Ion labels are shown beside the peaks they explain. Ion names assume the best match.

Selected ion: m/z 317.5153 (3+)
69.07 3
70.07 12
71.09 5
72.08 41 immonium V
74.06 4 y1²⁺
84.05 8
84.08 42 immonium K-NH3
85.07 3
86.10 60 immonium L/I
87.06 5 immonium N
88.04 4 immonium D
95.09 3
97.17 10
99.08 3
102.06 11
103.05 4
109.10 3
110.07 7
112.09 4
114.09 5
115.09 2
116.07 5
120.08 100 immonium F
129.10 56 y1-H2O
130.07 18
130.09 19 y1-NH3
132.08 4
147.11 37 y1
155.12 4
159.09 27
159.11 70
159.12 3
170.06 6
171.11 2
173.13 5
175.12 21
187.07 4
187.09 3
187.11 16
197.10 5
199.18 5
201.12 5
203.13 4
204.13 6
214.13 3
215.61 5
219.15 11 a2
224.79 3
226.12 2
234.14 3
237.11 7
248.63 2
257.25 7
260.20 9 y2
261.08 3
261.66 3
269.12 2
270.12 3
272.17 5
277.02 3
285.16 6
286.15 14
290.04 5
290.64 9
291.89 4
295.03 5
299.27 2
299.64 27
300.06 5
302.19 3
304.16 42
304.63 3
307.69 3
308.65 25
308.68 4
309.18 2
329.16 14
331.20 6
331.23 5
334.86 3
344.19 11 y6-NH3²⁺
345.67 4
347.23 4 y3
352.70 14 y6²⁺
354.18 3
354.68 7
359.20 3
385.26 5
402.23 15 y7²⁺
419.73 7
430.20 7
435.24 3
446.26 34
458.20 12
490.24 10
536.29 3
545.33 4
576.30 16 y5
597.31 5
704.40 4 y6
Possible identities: {"FVKNDSIK": 0.99}
Mods: none
Formula: C43H71N11O13
Theoretical neutral mass: 949.5233 Da
Mass error: +0.8 ppm
Explained intensity: 41%
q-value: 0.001
From protein: Transmembrane 9 superfamily member (TM9SF2, Q9VIK1)
Position in protein: 271-278
Species: Drosophila melanogaster
Precursor neutral mass: 949.524 Da

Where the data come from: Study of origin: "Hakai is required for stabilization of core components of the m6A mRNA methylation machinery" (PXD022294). Organism: Drosophila melanogaster. Recorded for this sample: strain: S2R+; material: cells; genotype: control knockdown (lacZ dsRNA). Enzymatic digestion was performed using trypsin. Which instrument and fragmentation? Q Exactive Plus and HCD.